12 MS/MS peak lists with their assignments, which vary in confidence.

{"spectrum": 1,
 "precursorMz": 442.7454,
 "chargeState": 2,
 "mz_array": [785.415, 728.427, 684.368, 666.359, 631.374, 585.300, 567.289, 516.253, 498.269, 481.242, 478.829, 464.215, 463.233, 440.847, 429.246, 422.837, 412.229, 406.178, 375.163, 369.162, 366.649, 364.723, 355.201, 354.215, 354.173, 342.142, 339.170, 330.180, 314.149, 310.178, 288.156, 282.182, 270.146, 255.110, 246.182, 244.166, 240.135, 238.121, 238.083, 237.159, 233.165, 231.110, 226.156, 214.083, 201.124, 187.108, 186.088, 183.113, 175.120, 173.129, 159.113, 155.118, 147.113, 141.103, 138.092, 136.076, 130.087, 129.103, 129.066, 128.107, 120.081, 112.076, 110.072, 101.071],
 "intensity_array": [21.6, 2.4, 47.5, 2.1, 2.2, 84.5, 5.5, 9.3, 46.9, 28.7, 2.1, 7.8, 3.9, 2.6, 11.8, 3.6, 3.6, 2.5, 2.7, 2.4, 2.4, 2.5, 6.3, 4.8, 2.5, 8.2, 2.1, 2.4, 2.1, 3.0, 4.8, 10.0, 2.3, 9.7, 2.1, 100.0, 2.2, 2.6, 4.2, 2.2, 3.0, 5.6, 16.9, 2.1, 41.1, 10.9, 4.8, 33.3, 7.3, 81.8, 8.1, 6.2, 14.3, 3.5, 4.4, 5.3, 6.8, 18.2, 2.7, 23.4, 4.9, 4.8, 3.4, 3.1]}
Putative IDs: {"SIVSS[Dehydrated]PQGK": "90%"}
Calculated mass: 883.4763 Da
Error: -0.1 ppm
Intensity explained: 57%
Cleavages seen: 5 of 8
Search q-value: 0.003
Fragment assignments: y1+ = 147.113 | y4+ = 429.246 | y5+ = 498.269 | y6+ = 585.300 | y7+ = 684.368 | b2+ = 201.124 | y1-H2O+ = 129.103 | y1-NH3+ = 130.087 | y2-NH3+ = 187.108 | y5-NH3+ = 481.242 | y6-H2O+ = 567.289 | y7-H2O+ = 666.359 | b2-H2O+ = 183.113 | b3-H2O+ = 282.182 | a2+ = 173.129 | int. QG = 186.088 | immonium Q = 101.071

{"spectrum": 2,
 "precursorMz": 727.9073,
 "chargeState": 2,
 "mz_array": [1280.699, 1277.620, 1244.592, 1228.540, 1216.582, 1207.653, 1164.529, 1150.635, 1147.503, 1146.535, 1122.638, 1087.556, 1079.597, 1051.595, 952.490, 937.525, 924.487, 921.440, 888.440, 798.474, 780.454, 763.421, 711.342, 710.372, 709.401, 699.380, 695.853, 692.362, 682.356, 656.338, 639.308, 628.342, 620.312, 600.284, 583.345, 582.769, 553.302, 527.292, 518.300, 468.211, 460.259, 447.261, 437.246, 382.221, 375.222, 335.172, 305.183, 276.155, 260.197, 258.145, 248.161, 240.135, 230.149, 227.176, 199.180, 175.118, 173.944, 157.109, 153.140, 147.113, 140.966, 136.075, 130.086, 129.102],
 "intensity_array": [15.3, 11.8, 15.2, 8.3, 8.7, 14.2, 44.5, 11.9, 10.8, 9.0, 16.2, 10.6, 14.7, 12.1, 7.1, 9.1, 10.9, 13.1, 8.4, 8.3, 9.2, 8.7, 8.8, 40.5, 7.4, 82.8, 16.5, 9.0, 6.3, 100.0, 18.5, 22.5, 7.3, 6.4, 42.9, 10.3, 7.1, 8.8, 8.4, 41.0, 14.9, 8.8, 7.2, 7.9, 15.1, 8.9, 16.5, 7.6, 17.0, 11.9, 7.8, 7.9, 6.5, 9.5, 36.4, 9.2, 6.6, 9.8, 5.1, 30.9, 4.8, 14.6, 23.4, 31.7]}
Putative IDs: {"RGPAVQATK[Formyl]AAAGTK": "90%"}
Calculated mass: 1453.8001 Da
Error: -0.1 ppm
Intensity explained: 24%
Cleavages seen: 7 of 14
Fragment assignments: y1+ = 147.113 | y2+ = 248.161 | y3+ = 305.183 | y5+ = 447.261 | y6+ = 518.300 | b4+ = 382.221 | b9+ = 937.525 | b11+ = 1079.597 | b12+ = 1150.635 | b13+ = 1207.653 | y1-H2O+ = 129.102 | y1-NH3+ = 130.086 | y2-H2O+ = 230.149 | y14-H2O+ = 1280.699 | b8-H2O+ = 763.421 | b9-H2O++ = 460.259 | a12+ = 1122.638

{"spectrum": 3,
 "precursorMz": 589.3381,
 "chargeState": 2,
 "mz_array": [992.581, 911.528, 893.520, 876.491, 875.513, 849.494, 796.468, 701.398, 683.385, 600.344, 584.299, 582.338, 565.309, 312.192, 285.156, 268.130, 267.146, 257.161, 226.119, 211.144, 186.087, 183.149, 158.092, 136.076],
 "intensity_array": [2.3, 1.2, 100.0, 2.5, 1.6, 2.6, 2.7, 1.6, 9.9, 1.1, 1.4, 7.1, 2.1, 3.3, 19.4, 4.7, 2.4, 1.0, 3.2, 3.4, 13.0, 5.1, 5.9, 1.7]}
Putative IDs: none found

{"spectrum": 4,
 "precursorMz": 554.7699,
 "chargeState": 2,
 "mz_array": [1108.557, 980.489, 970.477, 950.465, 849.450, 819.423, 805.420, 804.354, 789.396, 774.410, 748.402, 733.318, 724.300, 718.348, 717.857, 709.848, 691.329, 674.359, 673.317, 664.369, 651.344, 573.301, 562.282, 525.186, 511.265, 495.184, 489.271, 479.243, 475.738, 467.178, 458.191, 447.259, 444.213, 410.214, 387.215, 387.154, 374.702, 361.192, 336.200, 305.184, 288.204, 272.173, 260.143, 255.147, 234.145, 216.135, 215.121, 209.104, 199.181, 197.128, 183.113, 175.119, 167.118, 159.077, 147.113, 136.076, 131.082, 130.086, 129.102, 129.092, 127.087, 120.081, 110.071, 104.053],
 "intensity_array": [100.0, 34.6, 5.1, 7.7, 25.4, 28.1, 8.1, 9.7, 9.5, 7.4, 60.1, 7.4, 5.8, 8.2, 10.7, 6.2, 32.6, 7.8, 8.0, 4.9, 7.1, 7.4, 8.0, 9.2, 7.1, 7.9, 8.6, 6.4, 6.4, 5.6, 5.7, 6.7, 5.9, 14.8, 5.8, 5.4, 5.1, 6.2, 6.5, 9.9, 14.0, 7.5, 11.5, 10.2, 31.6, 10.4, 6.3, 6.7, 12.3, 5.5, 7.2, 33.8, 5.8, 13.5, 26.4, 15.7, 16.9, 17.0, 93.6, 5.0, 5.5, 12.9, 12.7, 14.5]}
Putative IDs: {"SAMKEDAAASK": "99%"}
Calculated mass: 1107.5230 Da
Error: +2.0 ppm
Intensity explained: 40%
Cleavages seen: 9 of 10
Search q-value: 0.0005
Termini: one end was not made by the enzyme
Fragment assignments: y1+ = 147.113 | y2+ = 234.145 | y3+ = 305.184 | y5+ = 447.259 | y6+ = 562.282 | y7+ = 691.329 | y8+ = 819.423 | y8++ = 410.214 | y9+ = 950.465 | y9++ = 475.738 | b2+ = 159.077 | b7+ = 733.318 | b8+ = 804.354 | y1-H2O+ = 129.102 | y1-NH3+ = 130.086 | y2-H2O+ = 216.135 | y7-H2O+ = 673.317 | a2+ = 131.082 | int. EDAA = 387.154 | int. KEDA = 444.213 | immonium M = 104.053

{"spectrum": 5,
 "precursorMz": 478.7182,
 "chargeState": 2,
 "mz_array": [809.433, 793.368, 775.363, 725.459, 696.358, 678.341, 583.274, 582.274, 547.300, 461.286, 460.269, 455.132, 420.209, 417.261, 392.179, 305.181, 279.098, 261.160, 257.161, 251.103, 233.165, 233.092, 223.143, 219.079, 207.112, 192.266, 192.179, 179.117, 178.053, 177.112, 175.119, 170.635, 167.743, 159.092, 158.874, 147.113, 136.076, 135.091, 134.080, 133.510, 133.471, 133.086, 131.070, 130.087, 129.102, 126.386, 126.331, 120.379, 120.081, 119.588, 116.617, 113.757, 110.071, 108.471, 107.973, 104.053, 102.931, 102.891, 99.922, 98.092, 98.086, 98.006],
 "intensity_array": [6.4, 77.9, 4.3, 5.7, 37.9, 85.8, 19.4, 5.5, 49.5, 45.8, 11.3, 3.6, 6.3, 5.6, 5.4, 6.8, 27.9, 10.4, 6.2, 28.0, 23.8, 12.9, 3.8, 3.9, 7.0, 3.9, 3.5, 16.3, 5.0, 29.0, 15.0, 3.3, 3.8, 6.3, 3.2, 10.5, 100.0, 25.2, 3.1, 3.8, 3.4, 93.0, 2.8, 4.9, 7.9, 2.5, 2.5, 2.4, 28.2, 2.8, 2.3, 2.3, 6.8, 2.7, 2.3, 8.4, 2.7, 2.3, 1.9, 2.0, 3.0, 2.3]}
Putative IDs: {"YDMFKD[Dehydrated]R": "65%", "something else": "35%"}
Fragment assignments: y1+ = 175.119 | y4+ = 547.300 | y5+ = 678.341 | y6+ = 793.368 | b2+ = 279.098 | y6-H2O+ = 775.363 | a2+ = 251.103 | immonium M = 104.053 | immonium F = 120.081 | immonium Y = 136.076

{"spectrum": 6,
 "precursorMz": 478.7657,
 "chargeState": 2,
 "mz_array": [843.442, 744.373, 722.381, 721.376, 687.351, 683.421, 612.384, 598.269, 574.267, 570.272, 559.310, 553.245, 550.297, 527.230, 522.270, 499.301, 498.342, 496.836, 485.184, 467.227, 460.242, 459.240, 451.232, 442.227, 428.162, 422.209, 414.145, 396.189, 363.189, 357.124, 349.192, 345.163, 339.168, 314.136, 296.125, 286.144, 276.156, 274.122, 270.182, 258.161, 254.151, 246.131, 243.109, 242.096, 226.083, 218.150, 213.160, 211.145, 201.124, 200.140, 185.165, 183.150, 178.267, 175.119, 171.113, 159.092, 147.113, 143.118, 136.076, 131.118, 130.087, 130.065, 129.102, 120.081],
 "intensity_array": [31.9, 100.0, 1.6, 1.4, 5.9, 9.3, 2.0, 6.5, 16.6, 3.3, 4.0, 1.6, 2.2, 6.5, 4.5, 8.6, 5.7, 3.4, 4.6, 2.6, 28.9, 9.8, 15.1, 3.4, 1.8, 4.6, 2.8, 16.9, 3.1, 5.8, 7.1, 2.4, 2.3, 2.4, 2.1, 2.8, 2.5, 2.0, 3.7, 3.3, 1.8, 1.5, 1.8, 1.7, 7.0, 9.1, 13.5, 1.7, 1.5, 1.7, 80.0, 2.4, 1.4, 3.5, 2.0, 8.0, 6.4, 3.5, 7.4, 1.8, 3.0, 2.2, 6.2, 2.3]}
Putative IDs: {"IVGLD[Dehydrated]QMAK": "80%", "something else": "20%"}
Fragment assignments: y1+ = 147.113 | y2+ = 218.150 | y3+ = 349.192 | y5+ = 574.267 | y6+ = 687.351 | y7+ = 744.373 | y8+ = 843.442 | b2+ = 213.160 | b3+ = 270.182 | y1-H2O+ = 129.102 | y1-NH3+ = 130.087 | y2-H2O+ = 200.140 | y2-NH3+ = 201.124 | y4-H2O+ = 459.240 | b7-H2O+ = 721.376 | a2+ = 185.165 | int. GL-CO = 143.118 | int. GL = 171.113 | int. D[Dehydrated]Q = 226.083 | int. LD[Dehydrated]Q = 339.168 | int. D[Dehydrated]QM = 357.124 | int. GLD[Dehydrated]Q = 396.189 | int. D[Dehydrated]QMA = 428.162

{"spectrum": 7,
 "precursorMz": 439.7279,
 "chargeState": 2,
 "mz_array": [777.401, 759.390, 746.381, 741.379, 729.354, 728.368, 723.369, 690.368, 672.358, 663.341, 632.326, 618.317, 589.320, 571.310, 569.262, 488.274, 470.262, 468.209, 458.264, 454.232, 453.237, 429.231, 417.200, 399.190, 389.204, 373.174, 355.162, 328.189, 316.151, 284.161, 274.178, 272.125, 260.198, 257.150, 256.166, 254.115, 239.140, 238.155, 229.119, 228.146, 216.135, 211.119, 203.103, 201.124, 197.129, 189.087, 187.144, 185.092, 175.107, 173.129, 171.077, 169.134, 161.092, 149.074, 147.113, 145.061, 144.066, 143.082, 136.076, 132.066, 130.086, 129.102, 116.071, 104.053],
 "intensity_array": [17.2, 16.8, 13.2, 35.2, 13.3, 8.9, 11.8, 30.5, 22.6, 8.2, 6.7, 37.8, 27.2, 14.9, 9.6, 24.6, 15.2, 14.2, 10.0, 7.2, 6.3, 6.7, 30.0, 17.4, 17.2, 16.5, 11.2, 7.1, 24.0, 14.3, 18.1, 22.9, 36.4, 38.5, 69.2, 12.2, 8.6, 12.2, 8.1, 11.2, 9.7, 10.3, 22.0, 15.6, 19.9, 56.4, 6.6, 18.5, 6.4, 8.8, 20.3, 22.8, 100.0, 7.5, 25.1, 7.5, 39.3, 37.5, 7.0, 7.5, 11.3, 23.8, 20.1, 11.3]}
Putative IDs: {"TSS[Formyl]ISDLK": "75%", "TSSIS[Formyl]DLK": "15%"}
Fragment assignments (top candidate): y1+ = 147.113 | y2+ = 260.198 | y6+ = 690.368 | y7+ = 777.401 | y7++ = 389.204 | b2+ = 189.087 | b4+ = 417.200 | y1-H2O+ = 129.102 | y1-NH3+ = 130.086 | y6-H2O+ = 672.358 | y7-H2O+ = 759.390 | b2-H2O+ = 171.077 | b4-H2O+ = 399.190 | a2+ = 161.092 | int. SS[Formyl]I = 316.151

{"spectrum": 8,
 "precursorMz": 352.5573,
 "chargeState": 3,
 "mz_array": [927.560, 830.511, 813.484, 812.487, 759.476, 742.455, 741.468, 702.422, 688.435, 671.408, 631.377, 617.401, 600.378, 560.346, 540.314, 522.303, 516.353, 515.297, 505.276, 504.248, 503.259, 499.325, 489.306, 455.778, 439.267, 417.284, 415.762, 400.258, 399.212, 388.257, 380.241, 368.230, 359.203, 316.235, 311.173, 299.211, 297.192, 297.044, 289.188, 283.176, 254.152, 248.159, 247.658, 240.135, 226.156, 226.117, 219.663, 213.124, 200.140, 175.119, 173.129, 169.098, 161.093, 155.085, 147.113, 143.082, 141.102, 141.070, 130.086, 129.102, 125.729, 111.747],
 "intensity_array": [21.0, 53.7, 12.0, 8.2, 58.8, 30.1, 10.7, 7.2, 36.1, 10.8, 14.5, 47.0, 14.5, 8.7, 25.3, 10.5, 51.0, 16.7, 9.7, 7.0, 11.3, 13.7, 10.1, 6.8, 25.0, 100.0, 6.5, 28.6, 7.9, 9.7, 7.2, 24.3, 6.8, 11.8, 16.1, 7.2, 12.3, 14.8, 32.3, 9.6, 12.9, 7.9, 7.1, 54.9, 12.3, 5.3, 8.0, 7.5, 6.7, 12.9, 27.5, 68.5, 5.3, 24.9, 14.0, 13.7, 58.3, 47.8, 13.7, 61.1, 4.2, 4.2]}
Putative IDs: {"PKAAKPKTSK": "85%", "something else": "15%"}
Calculated mass: 1054.6499 Da
Error: +0.2 ppm
Intensity explained: 29%
Cleavages seen: 5 of 9
Fragment assignments: y1+ = 147.113 | y5+ = 560.346 | y6+ = 688.435 | y7+ = 759.476 | y7++ = 380.241 | y8+ = 830.511 | y8++ = 415.762 | b2+ = 226.156 | b3+ = 297.192 | b4+ = 368.230 | y1-H2O+ = 129.102 | y1-NH3+ = 130.086 | y6-NH3+ = 671.408 | y7-H2O+ = 741.468 | y7-NH3+ = 742.455 | y8-NH3+ = 813.484

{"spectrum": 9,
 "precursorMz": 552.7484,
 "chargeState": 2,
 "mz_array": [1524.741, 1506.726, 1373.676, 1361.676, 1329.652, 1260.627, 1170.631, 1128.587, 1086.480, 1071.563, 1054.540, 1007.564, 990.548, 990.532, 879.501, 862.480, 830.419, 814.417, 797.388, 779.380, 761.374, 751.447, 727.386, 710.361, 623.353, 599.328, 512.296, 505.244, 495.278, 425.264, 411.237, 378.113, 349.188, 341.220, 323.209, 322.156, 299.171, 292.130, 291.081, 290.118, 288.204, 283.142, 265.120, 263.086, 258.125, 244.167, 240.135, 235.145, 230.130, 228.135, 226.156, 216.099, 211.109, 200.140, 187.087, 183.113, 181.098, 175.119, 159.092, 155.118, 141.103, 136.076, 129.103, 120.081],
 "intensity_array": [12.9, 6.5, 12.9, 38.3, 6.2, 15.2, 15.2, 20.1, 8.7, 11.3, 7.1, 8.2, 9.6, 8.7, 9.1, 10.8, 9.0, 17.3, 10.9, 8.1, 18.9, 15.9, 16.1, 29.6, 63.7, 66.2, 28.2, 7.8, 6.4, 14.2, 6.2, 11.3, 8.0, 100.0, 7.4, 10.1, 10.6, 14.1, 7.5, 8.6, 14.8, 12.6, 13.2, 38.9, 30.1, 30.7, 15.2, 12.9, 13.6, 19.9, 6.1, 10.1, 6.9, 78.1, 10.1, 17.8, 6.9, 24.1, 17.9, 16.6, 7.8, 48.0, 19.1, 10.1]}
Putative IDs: {"C[Pyro-carbamidomethyl]FSQSSHLR": "75%", "something else": "25%"}
Fragment assignments: y1+ = 175.119 | y2+ = 288.204 | y3+ = 425.264 | y4+ = 512.296 | y5+ = 599.328 | y6+ = 727.386 | y7+ = 814.417 | b2+ = 291.081 | b3+ = 378.113 | y6-NH3+ = 710.361 | y7-NH3+ = 797.388 | a2+ = 263.086 | immonium F = 120.081

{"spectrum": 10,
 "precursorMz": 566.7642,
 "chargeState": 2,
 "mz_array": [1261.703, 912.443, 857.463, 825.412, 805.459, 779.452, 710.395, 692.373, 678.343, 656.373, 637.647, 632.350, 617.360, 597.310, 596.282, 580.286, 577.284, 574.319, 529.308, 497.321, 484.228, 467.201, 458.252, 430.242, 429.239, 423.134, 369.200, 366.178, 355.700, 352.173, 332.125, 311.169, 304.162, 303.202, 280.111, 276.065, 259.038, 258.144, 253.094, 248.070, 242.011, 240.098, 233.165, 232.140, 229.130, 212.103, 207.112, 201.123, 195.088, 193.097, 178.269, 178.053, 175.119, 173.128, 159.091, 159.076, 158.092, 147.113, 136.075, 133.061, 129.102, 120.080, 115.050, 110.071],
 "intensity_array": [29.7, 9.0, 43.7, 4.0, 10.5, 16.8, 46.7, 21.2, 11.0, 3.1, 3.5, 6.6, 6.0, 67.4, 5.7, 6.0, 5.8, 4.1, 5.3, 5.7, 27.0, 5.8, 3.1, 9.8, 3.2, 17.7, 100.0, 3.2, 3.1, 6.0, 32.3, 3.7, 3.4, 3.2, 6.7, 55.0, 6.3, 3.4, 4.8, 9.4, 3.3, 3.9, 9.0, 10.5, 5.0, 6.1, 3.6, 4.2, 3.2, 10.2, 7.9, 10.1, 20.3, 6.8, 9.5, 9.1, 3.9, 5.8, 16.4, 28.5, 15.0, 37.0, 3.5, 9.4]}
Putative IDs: {"DC[Carbamidomethyl]FILDHGR": "99%"}
Calculated mass: 1131.5131 Da
Error: +0.6 ppm
Intensity explained: 56%
Cleavages seen: 7 of 8
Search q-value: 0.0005
Termini: one end was not made by the enzyme
Fragment assignments: y1+ = 175.119 | y2+ = 232.140 | y3+ = 369.200 | y4+ = 484.228 | y5+ = 597.310 | y6+ = 710.395 | y6++ = 355.700 | y7+ = 857.463 | y7++ = 429.239 | b2+ = 276.065 | b3+ = 423.134 | y1-NH3+ = 158.092 | y3-NH3+ = 352.173 | y4-NH3+ = 467.201 | y5-NH3+ = 580.286 | a2+ = 248.070 | int. HG = 195.088 | int. DH = 253.094 | int. LDH = 366.178 | immonium H = 110.071 | immonium F = 120.080

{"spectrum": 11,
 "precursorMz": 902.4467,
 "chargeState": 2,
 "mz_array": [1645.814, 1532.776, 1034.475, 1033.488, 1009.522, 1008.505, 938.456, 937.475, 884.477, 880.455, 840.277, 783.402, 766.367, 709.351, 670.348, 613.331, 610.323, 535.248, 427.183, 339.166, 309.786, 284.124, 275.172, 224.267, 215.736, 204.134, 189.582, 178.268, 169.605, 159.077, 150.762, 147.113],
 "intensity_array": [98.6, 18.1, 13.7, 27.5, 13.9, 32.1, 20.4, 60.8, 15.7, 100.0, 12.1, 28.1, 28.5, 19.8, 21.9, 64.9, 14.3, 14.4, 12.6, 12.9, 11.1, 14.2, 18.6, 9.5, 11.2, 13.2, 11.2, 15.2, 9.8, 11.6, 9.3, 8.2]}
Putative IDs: {"TGP[Oxidation]P[Oxidation]GPSGIAGPP[Oxidation]GPP[Oxidation]GAAGK": "55%", "TGPP[Oxidation]GP[Oxidation]SGIAGPP[Oxidation]GPP[Oxidation]GAAGK": "10%", "something else": "35%"}
Fragment assignments (top candidate): y1+ = 147.113 | y2+ = 204.134 | y3+ = 275.172 | y7+ = 613.331 | y8+ = 670.348 | y9+ = 783.402 | y10+ = 880.455 | y11+ = 937.475 | y12+ = 1008.505 | y18+ = 1532.776 | y19+ = 1645.814 | b2+ = 159.077 | y9-NH3+ = 766.367 | int. GP[Oxidation]P[Oxidation] = 284.124 | int. AGPP[Oxidation] = 339.166 | int. PP[Oxidation]GPP[Oxidation]G = 535.248

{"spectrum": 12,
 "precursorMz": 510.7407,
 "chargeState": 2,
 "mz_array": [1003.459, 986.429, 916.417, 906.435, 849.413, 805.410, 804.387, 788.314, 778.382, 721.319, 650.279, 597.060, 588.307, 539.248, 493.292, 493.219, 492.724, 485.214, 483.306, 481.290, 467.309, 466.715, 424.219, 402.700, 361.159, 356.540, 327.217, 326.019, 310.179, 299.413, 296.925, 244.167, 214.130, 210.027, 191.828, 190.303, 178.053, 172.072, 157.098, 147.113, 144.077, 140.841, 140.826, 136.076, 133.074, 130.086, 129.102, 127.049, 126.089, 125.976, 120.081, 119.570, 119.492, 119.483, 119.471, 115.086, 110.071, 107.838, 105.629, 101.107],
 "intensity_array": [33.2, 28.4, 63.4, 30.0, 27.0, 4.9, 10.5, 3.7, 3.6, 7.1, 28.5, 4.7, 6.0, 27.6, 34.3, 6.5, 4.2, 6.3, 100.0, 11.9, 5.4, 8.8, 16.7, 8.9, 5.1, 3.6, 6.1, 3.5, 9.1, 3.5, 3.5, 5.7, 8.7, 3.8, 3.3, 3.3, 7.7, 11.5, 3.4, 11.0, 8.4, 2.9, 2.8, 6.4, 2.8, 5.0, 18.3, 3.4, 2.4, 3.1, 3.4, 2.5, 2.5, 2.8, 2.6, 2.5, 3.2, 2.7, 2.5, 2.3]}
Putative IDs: {"NGKAE[Dehydrated]DNYK": "85%", "something else": "15%"}
Calculated mass: 1019.4672 Da
Error: -0.4 ppm
Intensity explained: 33%
Cleavages seen: 8 of 8
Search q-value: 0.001
Fragment assignments: y1+ = 147.113 | y2+ = 310.179 | y3+ = 424.219 | y4+ = 539.248 | y5+ = 650.279 | y6+ = 721.319 | y6++ = 361.159 | y7+ = 849.413 | y8+ = 906.435 | b2+ = 172.072 | y1-H2O+ = 129.102 | y1-NH3+ = 130.086 | a2+ = 144.077 | immonium K = 101.107 | immonium Y = 136.076

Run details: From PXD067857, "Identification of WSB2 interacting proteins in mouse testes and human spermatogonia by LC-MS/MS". Species in the dataset: Homo sapiens and Mus musculus. Protein digestion was performed with trypsin. Mass spectrometer used: Orbitrap Fusion Lumos. Fragment peaks have been charge-reduced to 1+ wherever their charge could be determined.